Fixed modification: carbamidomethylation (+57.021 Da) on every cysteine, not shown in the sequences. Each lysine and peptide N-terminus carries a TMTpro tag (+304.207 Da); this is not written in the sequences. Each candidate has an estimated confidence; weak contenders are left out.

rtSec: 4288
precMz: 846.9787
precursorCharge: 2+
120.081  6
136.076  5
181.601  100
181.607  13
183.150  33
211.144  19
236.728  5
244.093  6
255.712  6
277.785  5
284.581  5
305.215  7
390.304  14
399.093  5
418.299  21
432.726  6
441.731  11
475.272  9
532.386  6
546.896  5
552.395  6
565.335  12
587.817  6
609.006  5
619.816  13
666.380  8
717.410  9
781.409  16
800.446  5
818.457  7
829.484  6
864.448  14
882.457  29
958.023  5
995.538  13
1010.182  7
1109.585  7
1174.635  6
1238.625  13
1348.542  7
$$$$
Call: LM[Oxidation]TDTINEPILL
Probability correct: 0.99
Modifications: oxidation on M2; Molecular formula: C69[13C]7H130N14[15N]2O24S; Monoisotopic mass: 1691.9340 Da; Mass error: +5.2 ppm; Share of listed intensity explained: 37%; Order not shown by the fragments: P9-L12
Peak labels: 418.299 b1, 565.335 b2, 666.380 b3, 781.409 b4, 882.457 b5, 995.538 b6, 1109.585 b7, 1238.625 b8, 717.410 b4-CH4SO, 818.457 b5-CH4SO, 864.448 b5-H2O, 1174.635 b8-CH4SO, 390.304 a1, 305.215 tag ion

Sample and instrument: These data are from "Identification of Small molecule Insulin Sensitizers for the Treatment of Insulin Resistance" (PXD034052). The sample was sourced from Mus musculus. Recorded for this sample: multiplex: pooled TMTpro-16plex channels of mixed experimental conditions. For digestion, trypsin was used. The fragmentation method was HCD, and the measurements were made on Orbitrap Eclipse.